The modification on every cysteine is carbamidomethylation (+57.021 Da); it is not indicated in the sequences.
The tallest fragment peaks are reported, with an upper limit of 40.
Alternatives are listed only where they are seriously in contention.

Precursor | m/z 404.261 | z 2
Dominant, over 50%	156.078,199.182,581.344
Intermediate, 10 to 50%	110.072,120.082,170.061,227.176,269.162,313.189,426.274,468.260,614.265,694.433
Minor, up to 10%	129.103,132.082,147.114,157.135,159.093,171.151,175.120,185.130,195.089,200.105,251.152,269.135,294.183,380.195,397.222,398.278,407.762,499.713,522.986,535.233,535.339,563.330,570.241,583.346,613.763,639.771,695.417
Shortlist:
1. LLLAQLH - confident, 99%
Mods: none; Elemental formula: C38H66N10O9; Bond coverage: 6 of 6; Source protein: IQ domain-containing protein F3 (IQCF3, P0C7M6); Order not shown by the fragments: none
Fragment assignments: 156.078 is y1, 269.162 is y2, 397.222 is y3, 468.260 is y4, 581.344 is y5, 694.433 is y6, 227.176 is b2, 251.152 is y2-18, 380.195 is y3-17, 199.182 is a2, 157.135 is internal-LA-28, 185.130 is internal-LA, 200.105 is internal-AQ, 313.189 is internal-LAQ, 426.274 is internal-LLAQ, 110.072 is imm H

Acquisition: Sample from Homo sapiens. Precursor fragmentation: HCD.